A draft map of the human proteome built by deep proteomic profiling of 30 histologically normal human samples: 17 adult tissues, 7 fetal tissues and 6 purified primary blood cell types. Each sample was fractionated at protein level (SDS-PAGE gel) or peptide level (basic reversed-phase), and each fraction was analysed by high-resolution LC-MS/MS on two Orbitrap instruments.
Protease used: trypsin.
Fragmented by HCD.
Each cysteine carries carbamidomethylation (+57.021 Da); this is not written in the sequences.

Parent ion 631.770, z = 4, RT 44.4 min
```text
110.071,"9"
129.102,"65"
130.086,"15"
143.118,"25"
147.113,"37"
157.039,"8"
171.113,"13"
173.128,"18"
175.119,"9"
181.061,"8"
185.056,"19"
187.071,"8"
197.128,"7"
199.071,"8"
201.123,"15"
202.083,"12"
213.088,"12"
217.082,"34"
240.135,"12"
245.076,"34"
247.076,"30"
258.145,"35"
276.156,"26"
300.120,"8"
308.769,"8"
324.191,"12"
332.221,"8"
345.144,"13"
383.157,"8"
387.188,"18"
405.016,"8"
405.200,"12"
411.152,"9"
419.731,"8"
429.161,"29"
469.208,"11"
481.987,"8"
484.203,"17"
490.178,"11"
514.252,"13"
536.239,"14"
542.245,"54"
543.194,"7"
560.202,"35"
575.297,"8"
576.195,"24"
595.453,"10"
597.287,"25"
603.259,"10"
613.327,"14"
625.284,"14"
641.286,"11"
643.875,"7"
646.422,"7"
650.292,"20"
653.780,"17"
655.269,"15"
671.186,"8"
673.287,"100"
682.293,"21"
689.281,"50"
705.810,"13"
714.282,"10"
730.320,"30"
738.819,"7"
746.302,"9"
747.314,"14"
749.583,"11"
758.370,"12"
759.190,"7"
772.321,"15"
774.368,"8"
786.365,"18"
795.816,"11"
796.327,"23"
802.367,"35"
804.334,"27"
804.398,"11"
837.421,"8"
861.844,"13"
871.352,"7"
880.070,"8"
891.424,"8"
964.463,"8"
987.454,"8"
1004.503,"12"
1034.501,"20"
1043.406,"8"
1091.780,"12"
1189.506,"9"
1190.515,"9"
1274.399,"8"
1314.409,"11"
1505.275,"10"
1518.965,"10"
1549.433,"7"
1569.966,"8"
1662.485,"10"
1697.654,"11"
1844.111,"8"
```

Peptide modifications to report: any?
Yes, it carries oxidation on M6.

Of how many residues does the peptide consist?
Peptide length = 22 residues.

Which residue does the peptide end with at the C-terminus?
Lysine, K.

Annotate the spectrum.
147.11 (y1), 276.16 (y2), 405.20 (y3), 536.24 (y4), 673.29 (y5), 730.32 (y6), 987.45 (y8), 1189.51 (y10), 738.82 (y13(2+)), 796.33 (y14(2+)), 861.84 (y15(2+)), 804.33 (y21(3+)), 542.25 (b5), 689.28 (b6), 802.37 (b7), 129.10 (y1-H2O), 130.09 (y1-NH3), 258.15 (y2-H2O), 387.19 (y3-H2O), 625.28 (b6-CH4SO), 514.25 (a5), 774.37 (a7), 300.12 (int PDS), 429.16 (int PDSE), 576.20 (int PDSEM(+15.99)), 110.07 (immonium H), 1190.52 (y10+i)

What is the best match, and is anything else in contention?
IPDSEM(+15.99)LMDEGTSDEKGHMEEK
Confidence: secure
Next best: none

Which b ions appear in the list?
b5, b6 and b7.

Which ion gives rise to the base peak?
For m/z 673.287, the assignment is y5: the last 5 residues (HMEEK), charge 1+.

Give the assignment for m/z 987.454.
It is y8 at m/z 987.454: the last 8 residues (EKGHMEEK), charge 1+.

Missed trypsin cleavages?
1: after K16.